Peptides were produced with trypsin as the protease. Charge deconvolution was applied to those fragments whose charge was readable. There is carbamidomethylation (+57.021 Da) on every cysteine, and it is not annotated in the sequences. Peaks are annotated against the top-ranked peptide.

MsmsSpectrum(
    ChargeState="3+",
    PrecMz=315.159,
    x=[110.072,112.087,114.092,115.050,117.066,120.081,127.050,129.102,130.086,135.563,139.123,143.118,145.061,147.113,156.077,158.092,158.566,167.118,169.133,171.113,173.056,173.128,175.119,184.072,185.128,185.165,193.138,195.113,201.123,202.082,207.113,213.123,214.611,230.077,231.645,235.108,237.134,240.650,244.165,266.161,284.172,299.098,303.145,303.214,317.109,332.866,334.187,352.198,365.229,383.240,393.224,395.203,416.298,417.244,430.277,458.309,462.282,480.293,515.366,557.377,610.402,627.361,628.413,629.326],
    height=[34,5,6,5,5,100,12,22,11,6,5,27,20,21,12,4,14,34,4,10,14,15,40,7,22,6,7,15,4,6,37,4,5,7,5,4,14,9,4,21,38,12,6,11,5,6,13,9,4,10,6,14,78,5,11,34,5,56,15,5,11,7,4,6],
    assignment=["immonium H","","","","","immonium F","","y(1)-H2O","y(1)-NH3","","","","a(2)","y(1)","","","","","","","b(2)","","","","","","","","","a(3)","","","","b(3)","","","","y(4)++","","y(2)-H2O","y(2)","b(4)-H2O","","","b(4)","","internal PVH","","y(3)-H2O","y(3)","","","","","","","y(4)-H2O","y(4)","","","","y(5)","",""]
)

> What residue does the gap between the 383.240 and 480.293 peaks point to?
Observed 97.053, residue mass 97.053, matched to proline (P).

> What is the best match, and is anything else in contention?
N[Deamidated]GGSFPVHK
How sure: 98%
Lower-ranked matches: nothing close

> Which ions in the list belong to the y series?
y1, y2, y3, y4 and y5.

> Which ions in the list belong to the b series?
b2, b3 and b4.

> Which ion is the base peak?
Peak m/z 120.081 -> immonium F: the immonium ion of phenylalanine.

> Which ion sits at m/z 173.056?
m/z 173.056: b(2), the first 2 residues (NG), charge 1+.